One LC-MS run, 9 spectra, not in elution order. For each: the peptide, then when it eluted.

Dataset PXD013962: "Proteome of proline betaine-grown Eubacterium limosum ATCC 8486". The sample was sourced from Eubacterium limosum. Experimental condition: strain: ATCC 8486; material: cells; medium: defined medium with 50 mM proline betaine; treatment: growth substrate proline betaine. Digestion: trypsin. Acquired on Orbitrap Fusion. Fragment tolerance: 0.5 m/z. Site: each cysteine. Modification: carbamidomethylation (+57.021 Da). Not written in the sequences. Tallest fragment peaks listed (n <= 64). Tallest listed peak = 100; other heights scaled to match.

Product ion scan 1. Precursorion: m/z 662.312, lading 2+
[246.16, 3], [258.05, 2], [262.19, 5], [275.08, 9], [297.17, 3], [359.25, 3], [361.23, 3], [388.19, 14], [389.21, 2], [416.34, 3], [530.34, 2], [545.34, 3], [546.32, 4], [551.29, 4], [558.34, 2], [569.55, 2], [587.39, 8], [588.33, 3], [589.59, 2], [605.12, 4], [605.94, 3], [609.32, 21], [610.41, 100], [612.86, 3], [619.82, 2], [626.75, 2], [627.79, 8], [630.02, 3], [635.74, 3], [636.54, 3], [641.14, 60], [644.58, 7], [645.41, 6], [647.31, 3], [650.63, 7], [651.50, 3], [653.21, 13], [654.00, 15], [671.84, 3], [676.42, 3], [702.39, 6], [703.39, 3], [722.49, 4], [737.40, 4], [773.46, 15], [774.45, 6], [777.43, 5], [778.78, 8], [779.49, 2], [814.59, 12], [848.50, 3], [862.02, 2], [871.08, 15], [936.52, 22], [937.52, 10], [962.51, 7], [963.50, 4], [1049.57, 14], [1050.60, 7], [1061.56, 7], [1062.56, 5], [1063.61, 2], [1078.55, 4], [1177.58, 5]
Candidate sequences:
#1 NCLYADGFHVK [0.99]
Fragment ions:
[246.16, 3] <y2>, [258.05, 2] <b2-NH3>, [262.19, 5] <n/a>, [275.08, 9] <b2>, [297.17, 3] <n/a>, [359.25, 3] <n/a>, [361.23, 3] <n/a>, [388.19, 14] <b3>, [389.21, 2] <b3 isotope>, [416.34, 3] <n/a>, [530.34, 2] <y4>, [545.34, 3] <n/a>, [546.32, 4] <n/a>, [551.29, 4] <b4>, [558.34, 2] <n/a>, [569.55, 2] <n/a>, [587.39, 8] <y5>, [588.33, 3] <y5 isotope>, [589.59, 2] <n/a>, [605.12, 4] <n/a>, [605.94, 3] <n/a>, [609.32, 21] <n/a>, [610.41, 100] <n/a>, [612.86, 3] <n/a>, [619.82, 2] <n/a>, [626.75, 2] <n/a>, [627.79, 8] <n/a>, [630.02, 3] <n/a>, [635.74, 3] <n/a>, [636.54, 3] <n/a>, [641.14, 60] <n/a>, [644.58, 7] <n/a>, [645.41, 6] <n/a>, [647.31, 3] <n/a>, [650.63, 7] <n/a>, [651.50, 3] <n/a>, [653.21, 13] <p-H2O^2+>, [654.00, 15] <n/a>, [671.84, 3] <n/a>, [676.42, 3] <n/a>, [702.39, 6] <y6>, [703.39, 3] <y6 isotope>, [722.49, 4] <n/a>, [737.40, 4] <b6>, [773.46, 15] <y7>, [774.45, 6] <y7 isotope>, [777.43, 5] <n/a>, [778.78, 8] <n/a>, [779.49, 2] <n/a>, [814.59, 12] <n/a>, [848.50, 3] <n/a>, [862.02, 2] <n/a>, [871.08, 15] <n/a>, [936.52, 22] <y8>, [937.52, 10] <y8 isotope>, [962.51, 7] <n/a>, [963.50, 4] <n/a>, [1049.57, 14] <y9>, [1050.60, 7] <y9 isotope>, [1061.56, 7] <n/a>, [1062.56, 5] <n/a>, [1063.61, 2] <n/a>, [1078.55, 4] <b9>, [1177.58, 5] <b10>
RT (min): 23.8

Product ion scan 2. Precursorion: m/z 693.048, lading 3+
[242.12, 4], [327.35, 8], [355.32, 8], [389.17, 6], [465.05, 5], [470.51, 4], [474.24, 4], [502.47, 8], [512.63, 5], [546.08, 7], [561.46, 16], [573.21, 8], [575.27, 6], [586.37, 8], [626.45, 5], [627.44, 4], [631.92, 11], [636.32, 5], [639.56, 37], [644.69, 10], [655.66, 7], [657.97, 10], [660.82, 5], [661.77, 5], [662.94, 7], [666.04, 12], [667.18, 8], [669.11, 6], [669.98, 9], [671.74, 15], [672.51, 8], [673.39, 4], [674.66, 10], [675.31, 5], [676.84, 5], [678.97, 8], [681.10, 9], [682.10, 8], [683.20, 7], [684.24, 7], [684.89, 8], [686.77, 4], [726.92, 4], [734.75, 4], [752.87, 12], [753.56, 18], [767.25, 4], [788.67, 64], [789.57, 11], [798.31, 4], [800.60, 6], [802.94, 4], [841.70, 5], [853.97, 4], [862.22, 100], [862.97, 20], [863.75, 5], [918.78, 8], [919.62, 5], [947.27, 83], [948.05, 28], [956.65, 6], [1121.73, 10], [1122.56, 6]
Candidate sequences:
#1 ALGLFANLRPAM(ox)LFEELR [0.99]
Fragment ions:
[242.12, 4] <n/a>, [327.35, 8] <n/a>, [355.32, 8] <b4>, [389.17, 6] <n/a>, [465.05, 5] <n/a>, [470.51, 4] <n/a>, [474.24, 4] <n/a>, [502.47, 8] <b5>, [512.63, 5] <n/a>, [546.08, 7] <n/a>, [561.46, 16] <y9^2+>, [573.21, 8] <n/a>, [575.27, 6] <n/a>, [586.37, 8] <n/a>, [626.45, 5] <n/a>, [627.44, 4] <n/a>, [631.92, 11] <y16^3+>, [636.32, 5] <n/a>, [639.56, 37] <y10^2+>, [644.69, 10] <n/a>, [655.66, 7] <n/a>, [657.97, 10] <n/a>, [660.82, 5] <n/a>, [661.77, 5] <n/a>, [662.94, 7] <n/a>, [666.04, 12] <n/a>, [667.18, 8] <n/a>, [669.11, 6] <n/a>, [669.98, 9] <n/a>, [671.74, 15] <n/a>, [672.51, 8] <n/a>, [673.39, 4] <n/a>, [674.66, 10] <n/a>, [675.31, 5] <n/a>, [676.84, 5] <n/a>, [678.97, 8] <n/a>, [681.10, 9] <n/a>, [682.10, 8] <n/a>, [683.20, 7] <n/a>, [684.24, 7] <n/a>, [684.89, 8] <n/a>, [686.77, 4] <n/a>, [726.92, 4] <n/a>, [734.75, 4] <n/a>, [752.87, 12] <y12^2+>, [753.56, 18] <n/a>, [767.25, 4] <n/a>, [788.67, 64] <y13^2+>, [789.57, 11] <n/a>, [798.31, 4] <n/a>, [800.60, 6] <b8>, [802.94, 4] <n/a>, [841.70, 5] <n/a>, [853.97, 4] <n/a>, [862.22, 100] <y14^2+>, [862.97, 20] <n/a>, [863.75, 5] <n/a>, [918.78, 8] <y15^2+>, [919.62, 5] <n/a>, [947.27, 83] <y16^2+>, [948.05, 28] <n/a>, [956.65, 6] <b9>, [1121.73, 10] <y9>, [1122.56, 6] <y9 isotope>
RT (min): 38.4

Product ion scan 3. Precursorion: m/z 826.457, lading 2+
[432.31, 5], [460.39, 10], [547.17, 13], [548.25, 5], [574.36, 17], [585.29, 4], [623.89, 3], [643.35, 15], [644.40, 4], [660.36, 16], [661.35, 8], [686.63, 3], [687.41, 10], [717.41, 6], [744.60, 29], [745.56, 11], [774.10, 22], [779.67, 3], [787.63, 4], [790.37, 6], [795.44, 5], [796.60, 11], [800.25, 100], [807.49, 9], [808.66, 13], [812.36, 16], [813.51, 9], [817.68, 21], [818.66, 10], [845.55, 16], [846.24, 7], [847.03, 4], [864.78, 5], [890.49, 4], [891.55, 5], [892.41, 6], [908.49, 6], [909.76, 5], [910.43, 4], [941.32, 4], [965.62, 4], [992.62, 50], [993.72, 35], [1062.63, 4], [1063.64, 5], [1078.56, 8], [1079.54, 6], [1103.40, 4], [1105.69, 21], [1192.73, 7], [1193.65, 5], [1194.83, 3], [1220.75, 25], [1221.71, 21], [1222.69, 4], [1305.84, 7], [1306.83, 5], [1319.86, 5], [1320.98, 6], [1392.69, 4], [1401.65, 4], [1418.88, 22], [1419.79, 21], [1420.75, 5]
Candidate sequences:
#1 AFNVDIFTGLNLLSK [0.99]
Fragment ions:
[432.31, 5] <b4>, [460.39, 10] <y4>, [547.17, 13] <b5>, [548.25, 5] <b5 isotope>, [574.36, 17] <y5>, [585.29, 4] <n/a>, [623.89, 3] <n/a>, [643.35, 15] <b6-NH3>, [644.40, 4] <b6-NH3 isotope>, [660.36, 16] <b6>, [661.35, 8] <b6 isotope>, [686.63, 3] <n/a>, [687.41, 10] <y6>, [717.41, 6] <y13^2+>, [744.60, 29] <y7>, [745.56, 11] <y7 isotope>, [774.10, 22] <n/a>, [779.67, 3] <n/a>, [787.63, 4] <n/a>, [790.37, 6] <b7-NH3>, [795.44, 5] <n/a>, [796.60, 11] <n/a>, [800.25, 100] <n/a>, [807.49, 9] <b7>, [808.66, 13] <n/a>, [812.36, 16] <n/a>, [813.51, 9] <n/a>, [817.68, 21] <p-H2O^2+>, [818.66, 10] <n/a>, [845.55, 16] <y8>, [846.24, 7] <n/a>, [847.03, 4] <n/a>, [864.78, 5] <n/a>, [890.49, 4] <b8-H2O>, [891.55, 5] <b8-NH3>, [892.41, 6] <n/a>, [908.49, 6] <b8>, [909.76, 5] <n/a>, [910.43, 4] <n/a>, [941.32, 4] <n/a>, [965.62, 4] <b9>, [992.62, 50] <y9>, [993.72, 35] <y9 isotope>, [1062.63, 4] <n/a>, [1063.64, 5] <n/a>, [1078.56, 8] <b10>, [1079.54, 6] <b10 isotope>, [1103.40, 4] <n/a>, [1105.69, 21] <y10>, [1192.73, 7] <b11>, [1193.65, 5] <b11 isotope>, [1194.83, 3] <n/a>, [1220.75, 25] <y11>, [1221.71, 21] <y11 isotope>, [1222.69, 4] <n/a>, [1305.84, 7] <b12>, [1306.83, 5] <b12 isotope>, [1319.86, 5] <y12>, [1320.98, 6] <n/a>, [1392.69, 4] <n/a>, [1401.65, 4] <n/a>, [1418.88, 22] <b13>, [1419.79, 21] <b13 isotope>, [1420.75, 5] <n/a>
RT (min): 39.8

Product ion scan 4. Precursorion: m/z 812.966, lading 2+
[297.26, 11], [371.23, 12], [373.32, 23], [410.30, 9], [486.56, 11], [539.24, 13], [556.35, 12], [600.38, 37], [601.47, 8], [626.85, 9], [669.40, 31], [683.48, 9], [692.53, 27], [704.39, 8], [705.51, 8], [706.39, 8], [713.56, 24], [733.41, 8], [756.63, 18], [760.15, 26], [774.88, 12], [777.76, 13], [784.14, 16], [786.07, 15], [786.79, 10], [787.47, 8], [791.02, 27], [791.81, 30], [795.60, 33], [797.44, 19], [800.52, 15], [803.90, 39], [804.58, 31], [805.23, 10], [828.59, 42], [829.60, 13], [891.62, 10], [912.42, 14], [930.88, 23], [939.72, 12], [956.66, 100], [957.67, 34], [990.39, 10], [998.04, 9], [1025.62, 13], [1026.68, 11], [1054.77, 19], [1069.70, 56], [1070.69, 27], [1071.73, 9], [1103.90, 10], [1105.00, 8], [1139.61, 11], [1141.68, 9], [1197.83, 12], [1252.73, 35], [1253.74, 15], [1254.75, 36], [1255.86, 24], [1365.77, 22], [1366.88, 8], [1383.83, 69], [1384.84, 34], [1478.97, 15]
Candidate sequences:
#1 IQEGQIQDINIIIK [0.99]
Fragment ions:
[297.26, 11] <n/a>, [371.23, 12] <b3>, [373.32, 23] <y3>, [410.30, 9] <b4-H2O>, [486.56, 11] <n/a>, [539.24, 13] <b5-NH3>, [556.35, 12] <b5>, [600.38, 37] <y5>, [601.47, 8] <y5 isotope>, [626.85, 9] <n/a>, [669.40, 31] <b6>, [683.48, 9] <n/a>, [692.53, 27] <y12^2+>, [704.39, 8] <n/a>, [705.51, 8] <n/a>, [706.39, 8] <n/a>, [713.56, 24] <y6>, [733.41, 8] <n/a>, [756.63, 18] <y13^2+>, [760.15, 26] <n/a>, [774.88, 12] <n/a>, [777.76, 13] <n/a>, [784.14, 16] <n/a>, [786.07, 15] <n/a>, [786.79, 10] <n/a>, [787.47, 8] <n/a>, [791.02, 27] <n/a>, [791.81, 30] <n/a>, [795.60, 33] <n/a>, [797.44, 19] <b7>, [800.52, 15] <n/a>, [803.90, 39] <p-H2O^2+>, [804.58, 31] <n/a>, [805.23, 10] <n/a>, [828.59, 42] <y7>, [829.60, 13] <y7 isotope>, [891.62, 10] <n/a>, [912.42, 14] <b8>, [930.88, 23] <n/a>, [939.72, 12] <n/a>, [956.66, 100] <y8>, [957.67, 34] <y8 isotope>, [990.39, 10] <n/a>, [998.04, 9] <n/a>, [1025.62, 13] <b9>, [1026.68, 11] <n/a>, [1054.77, 19] <n/a>, [1069.70, 56] <y9>, [1070.69, 27] <y9 isotope>, [1071.73, 9] <n/a>, [1103.90, 10] <n/a>, [1105.00, 8] <n/a>, [1139.61, 11] <b10>, [1141.68, 9] <n/a>, [1197.83, 12] <y10>, [1252.73, 35] <b11>, [1253.74, 15] <b11 isotope>, [1254.75, 36] <y11>, [1255.86, 24] <y11 isotope>, [1365.77, 22] <b12>, [1366.88, 8] <b12 isotope>, [1383.83, 69] <y12>, [1384.84, 34] <y12 isotope>, [1478.97, 15] <b13>
RT (min): 30.9

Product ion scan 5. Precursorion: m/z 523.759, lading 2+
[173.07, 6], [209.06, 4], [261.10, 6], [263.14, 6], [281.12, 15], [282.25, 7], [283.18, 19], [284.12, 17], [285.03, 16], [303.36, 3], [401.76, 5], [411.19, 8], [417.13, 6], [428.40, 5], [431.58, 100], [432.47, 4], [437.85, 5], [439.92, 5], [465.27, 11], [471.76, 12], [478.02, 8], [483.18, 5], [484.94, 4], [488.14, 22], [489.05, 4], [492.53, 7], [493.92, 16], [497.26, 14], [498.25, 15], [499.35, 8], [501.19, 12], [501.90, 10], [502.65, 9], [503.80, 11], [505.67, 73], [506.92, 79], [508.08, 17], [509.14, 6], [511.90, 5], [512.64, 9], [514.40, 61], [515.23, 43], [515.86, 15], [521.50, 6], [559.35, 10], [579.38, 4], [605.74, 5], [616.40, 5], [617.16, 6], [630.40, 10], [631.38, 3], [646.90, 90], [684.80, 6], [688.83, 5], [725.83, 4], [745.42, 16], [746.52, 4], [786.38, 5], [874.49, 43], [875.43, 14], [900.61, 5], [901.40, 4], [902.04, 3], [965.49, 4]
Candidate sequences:
#1 TAEDAQGLNK [0.99]
Fragment ions:
[173.07, 6] <b2>, [209.06, 4] <n/a>, [261.10, 6] <y2>, [263.14, 6] <n/a>, [281.12, 15] <n/a>, [282.25, 7] <n/a>, [283.18, 19] <n/a>, [284.12, 17] <n/a>, [285.03, 16] <n/a>, [303.36, 3] <n/a>, [401.76, 5] <n/a>, [411.19, 8] <n/a>, [417.13, 6] <b4>, [428.40, 5] <n/a>, [431.58, 100] <n/a>, [432.47, 4] <n/a>, [437.85, 5] <y8^2+>, [439.92, 5] <n/a>, [465.27, 11] <n/a>, [471.76, 12] <n/a>, [478.02, 8] <n/a>, [483.18, 5] <n/a>, [484.94, 4] <n/a>, [488.14, 22] <b5>, [489.05, 4] <b5 isotope>, [492.53, 7] <n/a>, [493.92, 16] <n/a>, [497.26, 14] <n/a>, [498.25, 15] <n/a>, [499.35, 8] <n/a>, [501.19, 12] <n/a>, [501.90, 10] <n/a>, [502.65, 9] <n/a>, [503.80, 11] <n/a>, [505.67, 73] <n/a>, [506.92, 79] <n/a>, [508.08, 17] <n/a>, [509.14, 6] <n/a>, [511.90, 5] <n/a>, [512.64, 9] <n/a>, [514.40, 61] <p-H2O^2+>, [515.23, 43] <n/a>, [515.86, 15] <n/a>, [521.50, 6] <n/a>, [559.35, 10] <y5>, [579.38, 4] <n/a>, [605.74, 5] <n/a>, [616.40, 5] <b6>, [617.16, 6] <n/a>, [630.40, 10] <y6>, [631.38, 3] <y6 isotope>, [646.90, 90] <n/a>, [684.80, 6] <n/a>, [688.83, 5] <n/a>, [725.83, 4] <n/a>, [745.42, 16] <y7>, [746.52, 4] <y7 isotope>, [786.38, 5] <b8>, [874.49, 43] <y8>, [875.43, 14] <y8 isotope>, [900.61, 5] <n/a>, [901.40, 4] <n/a>, [902.04, 3] <n/a>, [965.49, 4] <n/a>
RT (min): 16.0

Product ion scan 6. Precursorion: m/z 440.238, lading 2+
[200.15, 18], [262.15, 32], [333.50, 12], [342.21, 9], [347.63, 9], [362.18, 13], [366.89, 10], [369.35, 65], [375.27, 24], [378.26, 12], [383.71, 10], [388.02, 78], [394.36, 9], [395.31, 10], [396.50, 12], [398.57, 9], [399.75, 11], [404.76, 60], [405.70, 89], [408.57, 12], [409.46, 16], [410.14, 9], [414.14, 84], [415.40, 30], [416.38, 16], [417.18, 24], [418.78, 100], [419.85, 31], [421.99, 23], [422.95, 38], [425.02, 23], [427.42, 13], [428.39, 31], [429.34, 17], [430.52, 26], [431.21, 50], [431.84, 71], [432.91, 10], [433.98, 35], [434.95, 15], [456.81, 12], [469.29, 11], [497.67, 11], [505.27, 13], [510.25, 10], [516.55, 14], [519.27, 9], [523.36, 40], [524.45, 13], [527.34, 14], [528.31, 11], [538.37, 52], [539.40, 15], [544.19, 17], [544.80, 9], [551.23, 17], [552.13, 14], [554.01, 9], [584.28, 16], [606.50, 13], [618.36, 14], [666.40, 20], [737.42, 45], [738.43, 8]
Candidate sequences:
#1 AAAQYLSR [0.99]
Fragment ions:
[200.15, 18] <n/a>, [262.15, 32] <y2>, [333.50, 12] <n/a>, [342.21, 9] <b4>, [347.63, 9] <n/a>, [362.18, 13] <n/a>, [366.89, 10] <n/a>, [369.35, 65] <y6^2+>, [375.27, 24] <y3>, [378.26, 12] <n/a>, [383.71, 10] <n/a>, [388.02, 78] <n/a>, [394.36, 9] <n/a>, [395.31, 10] <n/a>, [396.50, 12] <n/a>, [398.57, 9] <n/a>, [399.75, 11] <n/a>, [404.76, 60] <y7^2+>, [405.70, 89] <n/a>, [408.57, 12] <n/a>, [409.46, 16] <n/a>, [410.14, 9] <n/a>, [414.14, 84] <n/a>, [415.40, 30] <n/a>, [416.38, 16] <n/a>, [417.18, 24] <n/a>, [418.78, 100] <n/a>, [419.85, 31] <n/a>, [421.99, 23] <n/a>, [422.95, 38] <n/a>, [425.02, 23] <n/a>, [427.42, 13] <n/a>, [428.39, 31] <n/a>, [429.34, 17] <n/a>, [430.52, 26] <n/a>, [431.21, 50] <p-H2O^2+>, [431.84, 71] <n/a>, [432.91, 10] <n/a>, [433.98, 35] <n/a>, [434.95, 15] <n/a>, [456.81, 12] <n/a>, [469.29, 11] <n/a>, [497.67, 11] <n/a>, [505.27, 13] <b5>, [510.25, 10] <n/a>, [516.55, 14] <n/a>, [519.27, 9] <n/a>, [523.36, 40] <n/a>, [524.45, 13] <n/a>, [527.34, 14] <n/a>, [528.31, 11] <n/a>, [538.37, 52] <y4>, [539.40, 15] <y4 isotope>, [544.19, 17] <n/a>, [544.80, 9] <n/a>, [551.23, 17] <n/a>, [552.13, 14] <n/a>, [554.01, 9] <n/a>, [584.28, 16] <n/a>, [606.50, 13] <n/a>, [618.36, 14] <b6>, [666.40, 20] <y5>, [737.42, 45] <y6>, [738.43, 8] <y6 isotope>
RT (min): 19.2

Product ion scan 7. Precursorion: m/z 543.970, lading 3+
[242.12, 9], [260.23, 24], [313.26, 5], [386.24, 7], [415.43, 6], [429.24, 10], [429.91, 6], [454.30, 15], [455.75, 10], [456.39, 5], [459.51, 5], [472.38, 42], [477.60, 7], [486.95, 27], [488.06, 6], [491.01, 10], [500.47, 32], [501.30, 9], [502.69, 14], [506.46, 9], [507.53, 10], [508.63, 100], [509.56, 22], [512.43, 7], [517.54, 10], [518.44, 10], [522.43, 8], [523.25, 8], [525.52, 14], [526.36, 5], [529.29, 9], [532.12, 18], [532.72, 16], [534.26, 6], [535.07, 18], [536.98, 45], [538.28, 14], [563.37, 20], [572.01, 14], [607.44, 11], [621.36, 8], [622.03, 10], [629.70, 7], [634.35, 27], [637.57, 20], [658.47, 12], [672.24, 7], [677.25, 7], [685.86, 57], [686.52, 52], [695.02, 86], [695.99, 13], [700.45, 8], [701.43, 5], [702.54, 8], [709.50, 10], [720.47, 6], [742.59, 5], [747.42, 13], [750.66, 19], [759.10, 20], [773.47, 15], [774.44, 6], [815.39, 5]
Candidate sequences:
#1 IQDHLIHDLGVEIK [0.99]
Fragment ions:
[242.12, 9] <b2>, [260.23, 24] <y2>, [313.26, 5] <n/a>, [386.24, 7] <n/a>, [415.43, 6] <n/a>, [429.24, 10] <b7^2+>, [429.91, 6] <n/a>, [454.30, 15] <n/a>, [455.75, 10] <y8^2+>, [456.39, 5] <n/a>, [459.51, 5] <n/a>, [472.38, 42] <n/a>, [477.60, 7] <n/a>, [486.95, 27] <b8^2+>, [488.06, 6] <n/a>, [491.01, 10] <n/a>, [500.47, 32] <n/a>, [501.30, 9] <n/a>, [502.69, 14] <n/a>, [506.46, 9] <n/a>, [507.53, 10] <n/a>, [508.63, 100] <n/a>, [509.56, 22] <n/a>, [512.43, 7] <y9^2+>, [517.54, 10] <n/a>, [518.44, 10] <n/a>, [522.43, 8] <n/a>, [523.25, 8] <n/a>, [525.52, 14] <n/a>, [526.36, 5] <n/a>, [529.29, 9] <n/a>, [532.12, 18] <n/a>, [532.72, 16] <n/a>, [534.26, 6] <n/a>, [535.07, 18] <n/a>, [536.98, 45] <n/a>, [538.28, 14] <p-H2O^3+>, [563.37, 20] <n/a>, [572.01, 14] <b10^2+>, [607.44, 11] <b5>, [621.36, 8] <b11^2+>, [622.03, 10] <n/a>, [629.70, 7] <n/a>, [634.35, 27] <n/a>, [637.57, 20] <y11^2+>, [658.47, 12] <y6>, [672.24, 7] <n/a>, [677.25, 7] <n/a>, [685.86, 57] <b12^2+>, [686.52, 52] <n/a>, [695.02, 86] <y12^2+>, [695.99, 13] <n/a>, [700.45, 8] <n/a>, [701.43, 5] <n/a>, [702.54, 8] <n/a>, [709.50, 10] <n/a>, [720.47, 6] <b6>, [742.59, 5] <b13^2+>, [747.42, 13] <n/a>, [750.66, 19] <n/a>, [759.10, 20] <y13^2+>, [773.47, 15] <y7>, [774.44, 6] <y7 isotope>, [815.39, 5] <n/a>
RT (min): 26.7

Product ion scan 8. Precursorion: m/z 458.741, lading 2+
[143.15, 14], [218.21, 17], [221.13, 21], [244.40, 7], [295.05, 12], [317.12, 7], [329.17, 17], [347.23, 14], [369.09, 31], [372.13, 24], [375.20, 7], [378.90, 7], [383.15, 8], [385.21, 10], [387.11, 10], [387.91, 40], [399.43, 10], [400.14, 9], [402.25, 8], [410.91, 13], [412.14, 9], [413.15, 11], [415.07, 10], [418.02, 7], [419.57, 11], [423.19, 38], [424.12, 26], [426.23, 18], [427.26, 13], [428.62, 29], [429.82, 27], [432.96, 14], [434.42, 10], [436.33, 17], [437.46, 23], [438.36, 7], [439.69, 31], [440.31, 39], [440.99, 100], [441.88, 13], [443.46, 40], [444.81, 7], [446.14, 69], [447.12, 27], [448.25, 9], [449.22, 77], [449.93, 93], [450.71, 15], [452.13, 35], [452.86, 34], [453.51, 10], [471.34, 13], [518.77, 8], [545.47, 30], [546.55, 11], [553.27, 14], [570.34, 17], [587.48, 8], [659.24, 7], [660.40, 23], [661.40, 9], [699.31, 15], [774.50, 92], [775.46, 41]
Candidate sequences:
#1 AANDVVEAK [0.99]
Fragment ions:
[143.15, 14] <b2>, [218.21, 17] <y2>, [221.13, 21] <n/a>, [244.40, 7] <n/a>, [295.05, 12] <n/a>, [317.12, 7] <n/a>, [329.17, 17] <y3-H2O>, [347.23, 14] <y3>, [369.09, 31] <n/a>, [372.13, 24] <b4>, [375.20, 7] <n/a>, [378.90, 7] <y7-H2O^2+>, [383.15, 8] <n/a>, [385.21, 10] <n/a>, [387.11, 10] <n/a>, [387.91, 40] <y7^2+>, [399.43, 10] <n/a>, [400.14, 9] <n/a>, [402.25, 8] <n/a>, [410.91, 13] <n/a>, [412.14, 9] <n/a>, [413.15, 11] <n/a>, [415.07, 10] <n/a>, [418.02, 7] <n/a>, [419.57, 11] <n/a>, [423.19, 38] <y8^2+>, [424.12, 26] <n/a>, [426.23, 18] <n/a>, [427.26, 13] <n/a>, [428.62, 29] <n/a>, [429.82, 27] <n/a>, [432.96, 14] <n/a>, [434.42, 10] <n/a>, [436.33, 17] <n/a>, [437.46, 23] <n/a>, [438.36, 7] <n/a>, [439.69, 31] <n/a>, [440.31, 39] <n/a>, [440.99, 100] <n/a>, [441.88, 13] <n/a>, [443.46, 40] <n/a>, [444.81, 7] <n/a>, [446.14, 69] <y4>, [447.12, 27] <y4 isotope>, [448.25, 9] <n/a>, [449.22, 77] <n/a>, [449.93, 93] <p-H2O^2+>, [450.71, 15] <n/a>, [452.13, 35] <n/a>, [452.86, 34] <n/a>, [453.51, 10] <n/a>, [471.34, 13] <b5>, [518.77, 8] <n/a>, [545.47, 30] <y5>, [546.55, 11] <y5 isotope>, [553.27, 14] <b6-NH3>, [570.34, 17] <b6>, [587.48, 8] <n/a>, [659.24, 7] <n/a>, [660.40, 23] <y6>, [661.40, 9] <y6 isotope>, [699.31, 15] <b7>, [774.50, 92] <y7>, [775.46, 41] <y7 isotope>
RT (min): 16.2

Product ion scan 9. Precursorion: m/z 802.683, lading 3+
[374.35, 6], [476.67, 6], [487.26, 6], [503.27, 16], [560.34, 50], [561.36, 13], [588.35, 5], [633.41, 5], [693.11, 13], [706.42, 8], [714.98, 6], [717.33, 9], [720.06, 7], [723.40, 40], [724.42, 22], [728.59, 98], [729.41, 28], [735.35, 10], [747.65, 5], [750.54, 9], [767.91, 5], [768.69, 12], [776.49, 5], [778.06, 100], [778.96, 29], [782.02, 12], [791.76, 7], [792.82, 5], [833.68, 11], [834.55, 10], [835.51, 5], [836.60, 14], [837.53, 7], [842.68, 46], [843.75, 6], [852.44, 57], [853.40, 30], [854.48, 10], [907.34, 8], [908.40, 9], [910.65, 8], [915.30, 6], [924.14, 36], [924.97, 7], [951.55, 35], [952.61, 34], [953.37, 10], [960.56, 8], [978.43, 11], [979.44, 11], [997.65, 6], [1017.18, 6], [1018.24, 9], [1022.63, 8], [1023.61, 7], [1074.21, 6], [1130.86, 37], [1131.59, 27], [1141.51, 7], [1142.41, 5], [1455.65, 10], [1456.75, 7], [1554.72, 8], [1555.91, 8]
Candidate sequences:
#1 DGAQDTFGDAYDQAVEYGENLK [0.99]
Fragment ions:
[374.35, 6] <y3>, [476.67, 6] <n/a>, [487.26, 6] <b5>, [503.27, 16] <y4>, [560.34, 50] <y5>, [561.36, 13] <y5 isotope>, [588.35, 5] <b6>, [633.41, 5] <y11^2+>, [693.11, 13] <b13^2+>, [706.42, 8] <n/a>, [714.98, 6] <y12^2+>, [717.33, 9] <b7-H2O>, [720.06, 7] <n/a>, [723.40, 40] <y6>, [724.42, 22] <y6 isotope>, [728.59, 98] <b14^2+>, [729.41, 28] <n/a>, [735.35, 10] <b7>, [747.65, 5] <n/a>, [750.54, 9] <y13^2+>, [767.91, 5] <n/a>, [768.69, 12] <n/a>, [776.49, 5] <n/a>, [778.06, 100] <b15^2+>, [778.96, 29] <n/a>, [782.02, 12] <n/a>, [791.76, 7] <n/a>, [792.82, 5] <n/a>, [833.68, 11] <n/a>, [834.55, 10] <n/a>, [835.51, 5] <n/a>, [836.60, 14] <y15^2+>, [837.53, 7] <n/a>, [842.68, 46] <b16^2+>, [843.75, 6] <n/a>, [852.44, 57] <y7>, [853.40, 30] <y7 isotope>, [854.48, 10] <n/a>, [907.34, 8] <b9>, [908.40, 9] <n/a>, [910.65, 8] <n/a>, [915.30, 6] <n/a>, [924.14, 36] <b17^2+>, [924.97, 7] <n/a>, [951.55, 35] <y8>, [952.61, 34] <n/a>, [953.37, 10] <n/a>, [960.56, 8] <y17^2+>, [978.43, 11] <b10>, [979.44, 11] <n/a>, [997.65, 6] <n/a>, [1017.18, 6] <b19^2+>, [1018.24, 9] <y18^2+>, [1022.63, 8] <y9>, [1023.61, 7] <n/a>, [1074.21, 6] <b20^2+>, [1130.86, 37] <b21^2+>, [1131.59, 27] <n/a>, [1141.51, 7] <b11>, [1142.41, 5] <b11 isotope>, [1455.65, 10] <b14>, [1456.75, 7] <b14 isotope>, [1554.72, 8] <b15>, [1555.91, 8] <b15 isotope>
RT (min): 35.3